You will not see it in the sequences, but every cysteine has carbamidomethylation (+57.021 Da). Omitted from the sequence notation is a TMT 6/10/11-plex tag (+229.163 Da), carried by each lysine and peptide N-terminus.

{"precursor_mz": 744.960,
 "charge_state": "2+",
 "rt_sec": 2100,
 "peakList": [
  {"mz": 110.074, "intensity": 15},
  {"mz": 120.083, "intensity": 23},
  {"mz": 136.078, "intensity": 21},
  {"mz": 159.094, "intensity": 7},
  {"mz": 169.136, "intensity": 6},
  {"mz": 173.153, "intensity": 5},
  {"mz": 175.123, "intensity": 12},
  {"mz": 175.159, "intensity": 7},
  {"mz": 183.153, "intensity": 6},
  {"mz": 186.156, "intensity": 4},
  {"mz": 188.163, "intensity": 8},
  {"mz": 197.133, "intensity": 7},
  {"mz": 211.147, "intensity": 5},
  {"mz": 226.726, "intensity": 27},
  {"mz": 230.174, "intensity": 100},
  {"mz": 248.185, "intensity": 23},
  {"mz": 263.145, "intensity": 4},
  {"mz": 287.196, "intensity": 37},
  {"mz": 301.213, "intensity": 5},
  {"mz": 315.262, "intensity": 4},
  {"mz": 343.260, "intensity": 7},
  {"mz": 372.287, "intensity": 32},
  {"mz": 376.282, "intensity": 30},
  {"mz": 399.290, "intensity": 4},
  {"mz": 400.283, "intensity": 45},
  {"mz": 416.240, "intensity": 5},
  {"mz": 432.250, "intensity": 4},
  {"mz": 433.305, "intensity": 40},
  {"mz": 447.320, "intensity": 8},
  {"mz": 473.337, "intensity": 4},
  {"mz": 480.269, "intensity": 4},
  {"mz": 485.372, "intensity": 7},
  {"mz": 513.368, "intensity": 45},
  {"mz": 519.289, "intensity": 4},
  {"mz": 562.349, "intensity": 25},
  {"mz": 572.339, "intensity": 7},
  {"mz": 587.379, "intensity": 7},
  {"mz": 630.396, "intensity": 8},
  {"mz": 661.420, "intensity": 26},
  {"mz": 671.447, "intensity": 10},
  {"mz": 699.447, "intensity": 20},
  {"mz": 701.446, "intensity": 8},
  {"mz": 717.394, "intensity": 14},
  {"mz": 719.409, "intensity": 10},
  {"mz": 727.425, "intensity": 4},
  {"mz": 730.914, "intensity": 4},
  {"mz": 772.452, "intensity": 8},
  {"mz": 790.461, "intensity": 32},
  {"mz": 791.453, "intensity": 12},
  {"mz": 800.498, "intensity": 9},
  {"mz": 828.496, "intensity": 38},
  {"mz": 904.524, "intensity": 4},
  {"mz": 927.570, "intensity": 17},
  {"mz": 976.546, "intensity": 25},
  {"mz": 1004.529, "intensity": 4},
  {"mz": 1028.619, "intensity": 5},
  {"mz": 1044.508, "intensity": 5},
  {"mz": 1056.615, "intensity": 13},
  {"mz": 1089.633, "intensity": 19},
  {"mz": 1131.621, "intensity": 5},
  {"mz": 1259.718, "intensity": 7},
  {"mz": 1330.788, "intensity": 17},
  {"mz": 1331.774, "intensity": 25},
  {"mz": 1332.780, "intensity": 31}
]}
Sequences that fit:
  GILWEVEGK 0.99
Modified residues: only the fixed ones
Calculated monoisotopic mass: 1487.8754 Da
Share of listed intensity explained: 61%
Bond coverage: 8 of 8
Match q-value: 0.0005
Precursor neutral mass: 1487.905 Da
Peak assignments:
mz,ion
230.174,cleaved tag
400.283,b2
513.368,b3
433.305,y2
828.496,b5
287.196,b1
372.287,a2
790.461,y5
376.282,y1
661.420,y4
976.546,y6
562.349,y3
699.447,b4
1089.633,y7
927.570,b6
1056.615,b7
791.453,y5 isotope
671.447,a4
800.498,a5
772.452,y5-H2O
485.372,a3
159.094,imm(W)
1028.619,a7

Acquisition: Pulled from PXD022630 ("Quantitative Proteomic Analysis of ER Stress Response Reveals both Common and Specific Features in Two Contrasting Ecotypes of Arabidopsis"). The sample was prepared from Arabidopsis thaliana. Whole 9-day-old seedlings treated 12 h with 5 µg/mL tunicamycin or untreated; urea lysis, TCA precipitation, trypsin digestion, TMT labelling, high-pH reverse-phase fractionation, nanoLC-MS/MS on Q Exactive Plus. Sample conditions: material: whole seedlings. Peptides were generated by digestion with trypsin. Tandem mass spectra were obtained by HCD.